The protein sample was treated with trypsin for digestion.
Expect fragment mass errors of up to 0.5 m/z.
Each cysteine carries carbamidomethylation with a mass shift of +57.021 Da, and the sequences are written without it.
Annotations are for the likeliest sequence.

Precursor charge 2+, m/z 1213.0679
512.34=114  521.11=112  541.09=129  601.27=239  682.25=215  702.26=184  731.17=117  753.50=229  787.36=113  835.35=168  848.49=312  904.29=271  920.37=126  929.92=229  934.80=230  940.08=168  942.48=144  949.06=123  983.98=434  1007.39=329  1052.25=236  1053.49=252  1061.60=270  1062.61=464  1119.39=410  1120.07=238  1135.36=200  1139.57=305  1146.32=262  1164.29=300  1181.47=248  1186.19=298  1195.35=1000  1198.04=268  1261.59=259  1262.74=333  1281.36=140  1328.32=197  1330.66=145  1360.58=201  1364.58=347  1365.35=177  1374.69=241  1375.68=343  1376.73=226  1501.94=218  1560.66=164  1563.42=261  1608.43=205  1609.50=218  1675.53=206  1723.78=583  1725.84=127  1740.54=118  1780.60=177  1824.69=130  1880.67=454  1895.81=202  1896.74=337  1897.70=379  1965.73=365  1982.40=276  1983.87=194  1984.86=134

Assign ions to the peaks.
| m/z | ion |
|---|---|
| 601.27 | y5+ |
| 702.26 | y6+ +T |
| 904.29 | y8+ +SD |
| 1164.29 | y10+ +IM(+15.99) |
| 1364.58 | y12+ +SL |
| 1740.54 | y15+ +YNV |
| 1119.39 | y20++ |
| 848.49 | b8+ |
| 1061.60 | b10+ +NV |
| 1261.59 | b12+ +SL |
| 1374.69 | b13+ +I |
| 1723.78 | b16+ +M(+15.99)SD |
| 1824.69 | b17+ +T |
| 1895.81 | b18+ +A |
| 1146.32 | y10-H2O+ |
| 1560.66 | y14-NH3+ |

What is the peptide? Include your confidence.
STGKPTLYNVSLIM(+15.99)SDTASTCY
Reliability: 0.99

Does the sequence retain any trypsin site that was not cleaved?
None.

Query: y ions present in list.
y5, y6, y8, y10, y12, y15 and y20.

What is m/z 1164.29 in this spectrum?
At m/z 1164.29 the ion is y10+, which denotes the last 10 residues (IMSDTASTCY), charge 1+.

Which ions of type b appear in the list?
b8, b10, b12, b13, b16, b17 and b18.